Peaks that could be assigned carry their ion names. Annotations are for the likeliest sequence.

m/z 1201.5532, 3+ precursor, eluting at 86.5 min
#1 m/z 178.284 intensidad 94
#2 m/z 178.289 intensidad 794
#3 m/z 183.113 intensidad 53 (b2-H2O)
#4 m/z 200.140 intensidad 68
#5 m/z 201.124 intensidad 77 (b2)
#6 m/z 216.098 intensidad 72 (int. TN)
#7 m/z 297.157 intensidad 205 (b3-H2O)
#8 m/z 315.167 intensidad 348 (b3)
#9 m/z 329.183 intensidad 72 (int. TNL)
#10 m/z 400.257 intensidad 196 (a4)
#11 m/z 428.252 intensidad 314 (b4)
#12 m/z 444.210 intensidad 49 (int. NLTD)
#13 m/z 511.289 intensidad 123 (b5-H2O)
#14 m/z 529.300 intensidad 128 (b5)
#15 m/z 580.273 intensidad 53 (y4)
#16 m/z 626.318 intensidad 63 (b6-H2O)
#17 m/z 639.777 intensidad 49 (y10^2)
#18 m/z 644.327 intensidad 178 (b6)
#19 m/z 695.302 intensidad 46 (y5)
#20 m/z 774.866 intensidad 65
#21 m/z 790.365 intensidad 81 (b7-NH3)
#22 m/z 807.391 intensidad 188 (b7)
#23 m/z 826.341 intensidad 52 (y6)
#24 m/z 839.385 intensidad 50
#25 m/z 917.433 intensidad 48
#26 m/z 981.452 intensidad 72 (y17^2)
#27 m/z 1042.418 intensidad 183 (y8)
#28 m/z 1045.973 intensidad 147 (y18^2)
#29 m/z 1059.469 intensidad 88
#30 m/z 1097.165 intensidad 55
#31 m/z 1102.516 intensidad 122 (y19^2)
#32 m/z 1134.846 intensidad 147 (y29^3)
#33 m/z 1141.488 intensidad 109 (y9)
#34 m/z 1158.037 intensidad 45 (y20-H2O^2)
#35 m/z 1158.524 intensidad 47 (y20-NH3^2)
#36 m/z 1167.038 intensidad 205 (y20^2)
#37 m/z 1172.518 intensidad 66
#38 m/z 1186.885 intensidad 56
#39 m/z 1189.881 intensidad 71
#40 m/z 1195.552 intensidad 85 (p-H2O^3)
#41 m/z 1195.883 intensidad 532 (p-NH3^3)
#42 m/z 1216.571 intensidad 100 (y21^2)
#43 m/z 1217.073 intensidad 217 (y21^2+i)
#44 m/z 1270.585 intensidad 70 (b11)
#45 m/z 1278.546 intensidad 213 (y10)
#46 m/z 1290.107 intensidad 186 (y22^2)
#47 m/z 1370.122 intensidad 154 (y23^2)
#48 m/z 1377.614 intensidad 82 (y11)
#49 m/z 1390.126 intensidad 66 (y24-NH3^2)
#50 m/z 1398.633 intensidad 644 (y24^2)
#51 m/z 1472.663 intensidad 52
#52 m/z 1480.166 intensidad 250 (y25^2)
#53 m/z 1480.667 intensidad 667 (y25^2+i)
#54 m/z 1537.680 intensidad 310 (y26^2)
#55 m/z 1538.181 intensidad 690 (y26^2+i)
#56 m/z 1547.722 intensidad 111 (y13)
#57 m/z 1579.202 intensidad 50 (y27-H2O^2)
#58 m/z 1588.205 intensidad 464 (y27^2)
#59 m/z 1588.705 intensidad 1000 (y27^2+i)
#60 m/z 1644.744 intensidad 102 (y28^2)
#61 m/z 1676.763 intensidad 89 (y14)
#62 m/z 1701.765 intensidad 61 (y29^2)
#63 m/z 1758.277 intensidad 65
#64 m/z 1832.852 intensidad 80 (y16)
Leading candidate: VTNLTDYGC(cam)FVEIEEGVEGLVHVSEMDW(diox)TNK, probability 85%
Modifications: carbamidomethylation on C9 and dioxidation on W28
Molecular formula: C156H236N38O56S2
Calculated monoisotopic mass: 3601.6229 Da
Mass error: +4.1 ppm
Explained intensity: 86%
Cleavages seen: 23 of 30
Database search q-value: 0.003
Precursor neutral mass: 3601.638 Da

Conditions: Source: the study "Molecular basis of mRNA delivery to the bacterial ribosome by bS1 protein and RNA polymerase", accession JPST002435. The biological source of the sample is Escherichia coli. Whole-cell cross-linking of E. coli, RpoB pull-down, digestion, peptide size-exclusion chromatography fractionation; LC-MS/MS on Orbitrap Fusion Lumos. The proteins were cleaved with trypsin. Instrument used: Orbitrap Fusion Lumos. Fragmentation used: HCD.